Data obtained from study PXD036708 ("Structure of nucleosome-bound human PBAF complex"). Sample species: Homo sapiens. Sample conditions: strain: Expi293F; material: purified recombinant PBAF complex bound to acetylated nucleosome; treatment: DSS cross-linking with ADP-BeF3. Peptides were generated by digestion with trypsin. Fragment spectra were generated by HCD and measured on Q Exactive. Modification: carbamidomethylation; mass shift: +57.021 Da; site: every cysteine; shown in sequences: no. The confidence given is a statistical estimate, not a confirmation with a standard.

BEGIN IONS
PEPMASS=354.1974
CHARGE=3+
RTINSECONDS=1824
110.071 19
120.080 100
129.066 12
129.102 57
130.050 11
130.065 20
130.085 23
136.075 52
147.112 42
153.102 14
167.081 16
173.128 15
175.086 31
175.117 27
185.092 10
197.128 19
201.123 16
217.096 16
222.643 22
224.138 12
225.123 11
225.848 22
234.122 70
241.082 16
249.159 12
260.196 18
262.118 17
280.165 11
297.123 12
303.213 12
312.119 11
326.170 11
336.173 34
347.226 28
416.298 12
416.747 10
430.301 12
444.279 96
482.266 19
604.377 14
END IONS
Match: PMDLSTIKR [0.90]
Monoisotopic mass: 1059.5747 Da; Intensity explained: 10%; Backbone bonds with an ion: 6 of 8; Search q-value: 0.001; Precursor neutral mass: 1059.570 Da
Peak identities: {"y1": 175.117, "y2": 303.213, "y3": 416.298, "y7(2+)": 416.747, "y8(2+)": 482.266, "y5": 604.377}